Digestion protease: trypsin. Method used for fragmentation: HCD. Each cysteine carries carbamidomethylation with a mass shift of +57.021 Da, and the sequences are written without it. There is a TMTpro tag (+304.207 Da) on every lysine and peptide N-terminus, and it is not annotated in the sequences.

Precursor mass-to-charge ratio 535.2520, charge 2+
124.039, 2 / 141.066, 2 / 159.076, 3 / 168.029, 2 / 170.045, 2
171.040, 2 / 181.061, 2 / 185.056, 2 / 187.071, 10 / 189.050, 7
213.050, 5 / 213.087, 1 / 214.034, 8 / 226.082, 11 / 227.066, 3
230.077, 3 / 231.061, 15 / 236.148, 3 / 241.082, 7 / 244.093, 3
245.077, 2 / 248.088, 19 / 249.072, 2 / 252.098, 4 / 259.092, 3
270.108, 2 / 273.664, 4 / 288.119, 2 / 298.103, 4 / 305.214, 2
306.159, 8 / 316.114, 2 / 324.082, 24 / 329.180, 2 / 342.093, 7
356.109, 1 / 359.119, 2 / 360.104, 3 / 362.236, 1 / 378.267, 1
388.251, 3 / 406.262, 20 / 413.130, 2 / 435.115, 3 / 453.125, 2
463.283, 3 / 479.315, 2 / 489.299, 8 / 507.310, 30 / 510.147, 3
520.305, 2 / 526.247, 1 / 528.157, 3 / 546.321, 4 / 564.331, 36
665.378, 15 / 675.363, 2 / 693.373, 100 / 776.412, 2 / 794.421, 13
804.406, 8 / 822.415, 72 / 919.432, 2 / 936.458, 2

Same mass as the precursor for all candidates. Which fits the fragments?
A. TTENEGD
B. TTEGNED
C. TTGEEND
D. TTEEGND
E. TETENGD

The answer is TTGEEND, option C. A count of matched b and y ions gives 3 for A, 4 for B, 7 for C, 5 for D and 2 for E.

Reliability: confident
Ion assignments:
ion	m/z
y2	248.088
b1	406.262
b2	507.310
b3	564.331
b4	693.373
b5	822.415
b6	936.458
y2-18	230.077
y2-17	231.061
y3-18	359.119
y3-17	360.104
b2-18	489.299
b3-18	546.321
b4-18	675.363
b5-18	804.406
b6-17	919.432
a1	378.267
a2	479.315
a4	665.378
a5	794.421
precursor-18^2	526.247
int. TG-18	141.066
int. TG	159.076
int. GE	187.071
int. EN-18	226.082
int. EE-18	241.082
int. EN	244.093
int. EE	259.092
int. TGE-18	270.108
int. TGE	288.119
int. GEE-18	298.103
int. GEE	316.114
intact tag	305.214